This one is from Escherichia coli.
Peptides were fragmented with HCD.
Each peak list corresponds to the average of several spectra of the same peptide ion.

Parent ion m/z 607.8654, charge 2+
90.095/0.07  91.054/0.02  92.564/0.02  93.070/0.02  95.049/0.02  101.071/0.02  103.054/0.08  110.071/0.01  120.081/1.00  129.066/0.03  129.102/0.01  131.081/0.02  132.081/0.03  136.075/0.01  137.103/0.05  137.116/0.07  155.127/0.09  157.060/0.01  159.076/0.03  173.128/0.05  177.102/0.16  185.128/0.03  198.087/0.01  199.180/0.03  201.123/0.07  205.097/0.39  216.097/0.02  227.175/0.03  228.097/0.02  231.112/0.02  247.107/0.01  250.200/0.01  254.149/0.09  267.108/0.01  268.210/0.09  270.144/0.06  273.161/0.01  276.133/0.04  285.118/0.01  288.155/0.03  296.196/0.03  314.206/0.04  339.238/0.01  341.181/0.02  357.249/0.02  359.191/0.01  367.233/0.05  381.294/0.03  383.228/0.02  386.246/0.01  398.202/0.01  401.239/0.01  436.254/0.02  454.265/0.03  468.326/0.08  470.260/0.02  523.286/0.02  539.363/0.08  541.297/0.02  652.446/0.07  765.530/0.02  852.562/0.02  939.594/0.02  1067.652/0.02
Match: FGASSLLASLLK(+8.01) - 99%
Formula: C50[13C]6H95N11[15N]2O16 | Explained intensity: 77% | Protein: Deoxyribose-phosphate aldolase (deoC, P0A6L0) | Taxon: Escherichia coli | Residues the ladder does not order: none
Labelled peaks: int(GA-CO) = 101.071, imm(F) = 120.081, int(GA) = 129.066, int(AS-CO) = 131.081, y1-H2O = 137.116, y1 = 155.127, int(AS) = 159.076, int(SL-CO) = 173.128, a2 = 177.102, int(LA) = 185.128, int(GAS-H2O) = 198.087, int(LL-CO) = 199.180, int(SL) = 201.123, b2 = 205.097, int(GAS) = 216.097, int(LL) = 227.175, y2-H2O = 250.200, y2 = 268.210, int(SSL-H2O) = 270.144, b3 = 276.133, int(SSL) = 288.155, int(SLL-H2O) = 296.196, int(SLL) = 314.206, int(ASSL) = 359.191, y3 = 381.294, int(SSLL) = 401.239, y4 = 468.326, y5 = 539.363, y6 = 652.446, y7 = 765.530, y8 = 852.562, y9 = 939.594, y11 = 1067.652